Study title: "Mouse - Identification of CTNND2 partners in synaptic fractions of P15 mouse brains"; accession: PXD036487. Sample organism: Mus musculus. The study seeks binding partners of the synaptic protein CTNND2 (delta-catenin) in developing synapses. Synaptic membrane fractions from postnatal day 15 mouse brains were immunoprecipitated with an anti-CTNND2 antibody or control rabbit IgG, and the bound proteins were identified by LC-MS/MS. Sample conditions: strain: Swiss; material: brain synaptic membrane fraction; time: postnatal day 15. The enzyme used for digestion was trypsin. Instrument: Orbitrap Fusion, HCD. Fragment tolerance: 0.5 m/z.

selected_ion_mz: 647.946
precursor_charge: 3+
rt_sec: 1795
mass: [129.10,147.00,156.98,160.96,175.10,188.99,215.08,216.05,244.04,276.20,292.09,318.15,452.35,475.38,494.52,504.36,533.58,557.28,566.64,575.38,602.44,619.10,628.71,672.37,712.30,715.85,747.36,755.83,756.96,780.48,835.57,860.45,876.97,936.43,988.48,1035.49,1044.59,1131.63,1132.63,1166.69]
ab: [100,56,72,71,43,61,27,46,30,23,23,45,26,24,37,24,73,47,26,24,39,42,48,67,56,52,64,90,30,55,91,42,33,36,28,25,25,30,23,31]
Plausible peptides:
1. RSGM[+15.9949]YTVAM[+15.9949]AYCGSGNNK 90%
Modified residues: oxidation on M4 and oxidation on M9 | Formula: C78H124N24O28S3 | Theoretical neutral mass: 1940.8179 Da | Matched intensity: 26% | Backbone bonds with an ion: 4 of 17 | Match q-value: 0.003 | Taxon: Mus musculus | Neutral mass: 1940.816 Da | Order not fixed by the main ion series: R1-S2, G3-V7, A8-S14, G15-N17
What each peak is: y1 +K 147.00, y11 1131.63, y11 2+ 566.64, b2 +RS 244.04, b14 2+ 755.83, a2 216.05, a1 or y1-H2O 129.10, b6 or b13 2+ 712.30, y11 isotope 1132.63